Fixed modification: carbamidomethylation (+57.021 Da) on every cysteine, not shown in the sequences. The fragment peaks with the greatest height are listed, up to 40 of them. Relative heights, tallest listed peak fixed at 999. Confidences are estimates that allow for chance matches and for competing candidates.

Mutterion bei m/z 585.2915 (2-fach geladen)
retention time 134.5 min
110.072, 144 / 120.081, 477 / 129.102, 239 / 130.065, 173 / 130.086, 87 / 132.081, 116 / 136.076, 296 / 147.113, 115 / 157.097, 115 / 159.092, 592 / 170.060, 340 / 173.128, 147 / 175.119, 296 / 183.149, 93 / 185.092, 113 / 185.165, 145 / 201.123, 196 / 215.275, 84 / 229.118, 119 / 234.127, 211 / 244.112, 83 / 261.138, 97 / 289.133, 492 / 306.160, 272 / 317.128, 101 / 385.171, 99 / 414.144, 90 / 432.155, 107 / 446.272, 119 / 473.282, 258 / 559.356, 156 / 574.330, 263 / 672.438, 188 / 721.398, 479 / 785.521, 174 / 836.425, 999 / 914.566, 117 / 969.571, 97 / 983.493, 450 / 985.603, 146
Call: WFDFTGLQR
Assignment confidence: 98%
Formula: C56H76N14O14 | Monoisotopic mass: 1168.5665 Da | Precursor mass error: +1.6 ppm | Matched intensity: 46% | Neutral mass: 1168.568 Da
Peak annotations:
175.119	y1
473.282	y4
574.330	y5
721.398	y6
836.425	y7
983.493	y8
306.160	a2
120.081	F immonium
159.092	W immonium

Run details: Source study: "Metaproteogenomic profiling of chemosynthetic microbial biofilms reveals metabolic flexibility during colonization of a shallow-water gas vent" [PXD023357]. The sample: organism: microbial mat metagenome (Epsilon- and Gammaproteobacteria); material: filamentous microbial biofilm; setting: shallow-water marine gas vent, about 3 m depth; extract: total protein, Laemmli buffer and urea, in-gel trypsin digest; method: label-free nanoLC-MS/MS, C18, Q Exactive HF, data-dependent acquisition. Enzyme: trypsin.